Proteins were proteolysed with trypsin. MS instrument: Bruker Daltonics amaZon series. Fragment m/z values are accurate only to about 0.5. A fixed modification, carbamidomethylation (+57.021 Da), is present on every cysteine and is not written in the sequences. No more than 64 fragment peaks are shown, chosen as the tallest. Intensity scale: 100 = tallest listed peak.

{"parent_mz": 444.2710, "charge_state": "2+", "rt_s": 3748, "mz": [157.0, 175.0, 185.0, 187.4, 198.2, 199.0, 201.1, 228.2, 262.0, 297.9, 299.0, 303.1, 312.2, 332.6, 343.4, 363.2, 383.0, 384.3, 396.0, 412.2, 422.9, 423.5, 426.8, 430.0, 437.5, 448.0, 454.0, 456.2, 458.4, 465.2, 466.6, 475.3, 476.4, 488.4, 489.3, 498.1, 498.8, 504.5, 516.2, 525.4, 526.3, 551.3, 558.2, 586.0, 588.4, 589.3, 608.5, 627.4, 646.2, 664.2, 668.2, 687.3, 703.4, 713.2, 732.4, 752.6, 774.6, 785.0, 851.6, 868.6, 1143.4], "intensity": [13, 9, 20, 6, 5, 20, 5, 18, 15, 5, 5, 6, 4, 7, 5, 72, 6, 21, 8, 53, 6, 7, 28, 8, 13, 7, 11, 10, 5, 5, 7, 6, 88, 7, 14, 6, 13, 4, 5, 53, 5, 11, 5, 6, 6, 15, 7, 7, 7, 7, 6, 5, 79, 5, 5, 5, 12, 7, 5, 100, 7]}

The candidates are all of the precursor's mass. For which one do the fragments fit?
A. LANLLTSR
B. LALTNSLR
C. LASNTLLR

A. b and y ions matched in the spectrum: 12 for A, 7 for B and 5 for C.

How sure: confident, 99%
Peaks accounted for: {"157.0": "a2 or y1-H2O", "175.0": "y1", "185.0": "b2", "262.0": "y2", "299.0": "b3", "363.2": "y3", "384.3": "a4", "412.2": "b4", "458.4": "y4-H2O", "476.4": "y4", "525.4": "b5", "526.3": "b5 M+1", "589.3": "y5", "608.5": "b6-H2O", "703.4": "y6", "713.2": "b7", "774.6": "y7"}